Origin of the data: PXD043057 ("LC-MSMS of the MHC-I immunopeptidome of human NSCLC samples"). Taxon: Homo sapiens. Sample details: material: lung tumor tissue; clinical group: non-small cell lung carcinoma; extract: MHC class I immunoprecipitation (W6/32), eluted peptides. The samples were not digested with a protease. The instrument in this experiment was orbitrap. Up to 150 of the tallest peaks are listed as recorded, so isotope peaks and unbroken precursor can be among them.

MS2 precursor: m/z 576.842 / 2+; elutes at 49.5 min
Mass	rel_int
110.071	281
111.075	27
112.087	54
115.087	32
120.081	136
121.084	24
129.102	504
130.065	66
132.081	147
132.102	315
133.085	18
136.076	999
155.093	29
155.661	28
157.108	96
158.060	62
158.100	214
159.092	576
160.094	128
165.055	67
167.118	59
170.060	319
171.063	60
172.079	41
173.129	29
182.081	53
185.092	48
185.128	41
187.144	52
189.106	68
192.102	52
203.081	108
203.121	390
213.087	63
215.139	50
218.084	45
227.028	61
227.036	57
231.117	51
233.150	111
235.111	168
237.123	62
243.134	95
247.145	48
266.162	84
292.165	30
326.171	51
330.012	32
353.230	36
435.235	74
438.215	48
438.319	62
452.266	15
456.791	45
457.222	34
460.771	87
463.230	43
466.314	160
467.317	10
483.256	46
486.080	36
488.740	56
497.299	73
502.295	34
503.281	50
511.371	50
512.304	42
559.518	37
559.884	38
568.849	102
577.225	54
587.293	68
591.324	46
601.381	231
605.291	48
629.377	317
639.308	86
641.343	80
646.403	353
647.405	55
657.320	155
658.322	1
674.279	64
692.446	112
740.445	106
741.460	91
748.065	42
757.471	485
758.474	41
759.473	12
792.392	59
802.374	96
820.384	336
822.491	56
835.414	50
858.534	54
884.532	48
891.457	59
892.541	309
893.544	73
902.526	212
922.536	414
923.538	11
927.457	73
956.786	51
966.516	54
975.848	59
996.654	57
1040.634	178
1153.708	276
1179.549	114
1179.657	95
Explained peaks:
y1: 132.102
y2: 233.150
b3: 353.230
b4: 466.314
b5: 629.377
b6: 757.471
b7 2+: 460.771
y2-H2O: 215.139
b6-NH3: 740.445
b7-H2O: 902.526
b8-H2O 2+: 502.295
a4: 438.319
a5: 601.381
R-NH3 immonium: 112.087
Y immonium: 136.076
b4 isotope: 467.317
b6 isotope: 758.474
b6 2nd isotope: 759.473
First choice: RPVLYKYTL (99%)
Formula: C56H89N13O13 | Calculated mass: 1151.6703 Da | Share of listed intensity explained: 27% | Taxon: Homo sapiens | Residues whose order the peaks leave open: R1-V3